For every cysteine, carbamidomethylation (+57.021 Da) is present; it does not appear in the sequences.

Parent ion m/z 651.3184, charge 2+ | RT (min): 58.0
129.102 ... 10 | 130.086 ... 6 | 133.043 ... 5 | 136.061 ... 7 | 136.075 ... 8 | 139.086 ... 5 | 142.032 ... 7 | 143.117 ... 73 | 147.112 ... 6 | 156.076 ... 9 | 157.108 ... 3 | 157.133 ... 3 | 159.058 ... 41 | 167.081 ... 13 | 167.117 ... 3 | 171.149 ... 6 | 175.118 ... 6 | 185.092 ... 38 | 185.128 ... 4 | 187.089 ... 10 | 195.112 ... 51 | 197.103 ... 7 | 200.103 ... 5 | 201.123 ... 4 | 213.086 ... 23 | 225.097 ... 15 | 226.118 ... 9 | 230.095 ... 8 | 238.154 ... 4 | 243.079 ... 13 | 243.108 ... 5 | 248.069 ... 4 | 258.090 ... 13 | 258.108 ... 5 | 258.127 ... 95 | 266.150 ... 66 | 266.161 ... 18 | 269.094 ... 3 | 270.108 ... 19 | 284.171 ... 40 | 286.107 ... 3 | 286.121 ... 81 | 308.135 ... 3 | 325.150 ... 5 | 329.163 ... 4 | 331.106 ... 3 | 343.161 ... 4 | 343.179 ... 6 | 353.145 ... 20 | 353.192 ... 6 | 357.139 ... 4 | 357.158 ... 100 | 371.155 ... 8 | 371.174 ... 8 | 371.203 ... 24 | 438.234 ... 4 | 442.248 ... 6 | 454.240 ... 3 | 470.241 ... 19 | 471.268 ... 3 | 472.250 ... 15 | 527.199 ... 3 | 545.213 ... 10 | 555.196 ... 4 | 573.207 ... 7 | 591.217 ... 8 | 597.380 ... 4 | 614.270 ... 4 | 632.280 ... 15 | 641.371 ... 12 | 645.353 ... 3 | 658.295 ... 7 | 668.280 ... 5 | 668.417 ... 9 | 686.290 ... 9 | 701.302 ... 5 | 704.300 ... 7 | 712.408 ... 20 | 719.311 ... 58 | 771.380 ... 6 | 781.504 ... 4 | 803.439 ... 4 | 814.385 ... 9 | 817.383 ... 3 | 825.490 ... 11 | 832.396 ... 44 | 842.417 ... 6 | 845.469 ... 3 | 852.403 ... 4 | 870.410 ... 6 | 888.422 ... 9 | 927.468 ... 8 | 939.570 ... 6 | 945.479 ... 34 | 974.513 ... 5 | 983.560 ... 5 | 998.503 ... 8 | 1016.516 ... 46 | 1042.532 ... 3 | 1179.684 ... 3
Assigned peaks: {"357.158": "b3", "258.127": "a2", "286.121": "b2", "719.311": "y6", "1016.516": "y9", "832.396": "y7", "284.171": "y2", "945.479": "y8", "371.203": "y3", "470.241": "b4", "266.161": "y2-18", "472.250": "y4", "632.280": "y5", "225.097": "SH internal", "129.102": "y1-18", "814.385": "y7-18", "927.468": "y8-18", "998.503": "y9-18", "197.103": "SH-28 internal", "130.086": "y1-17", "353.192": "y3-18", "442.248": "a4", "147.112": "y1", "701.302": "y6-18", "133.043": "Imm-C(cam)", "248.069": "SC internal", "185.128": "AL internal", "614.270": "y5-18", "201.123": "LS internal", "329.163": "a3", "157.133": "AL-28 internal", "454.240": "y4-18"}
Match: (+26)-VCALLSCTSHK
Certainty: 0.90
Competing matches: nothing close
Theoretical neutral mass: 1300.6268 Da; Precursor error: -3.5 ppm; Bonds covered: 9 of 10; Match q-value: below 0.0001; Protein match: Aldo-keto reductase family 1 member B1 (AKR1B1, P15121); Position in protein: 298-308; Species: Homo sapiens; Precursor neutral mass: 1300.622 Da

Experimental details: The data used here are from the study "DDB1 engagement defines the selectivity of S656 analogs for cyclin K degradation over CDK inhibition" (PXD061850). Sample organism: Homo sapiens. Conditions of this sample: strain: OCI-AML5; material: cells. Cleaved with trypsin. Spectra were acquired by HCD fragmentation; the instrument was Q Exactive HF.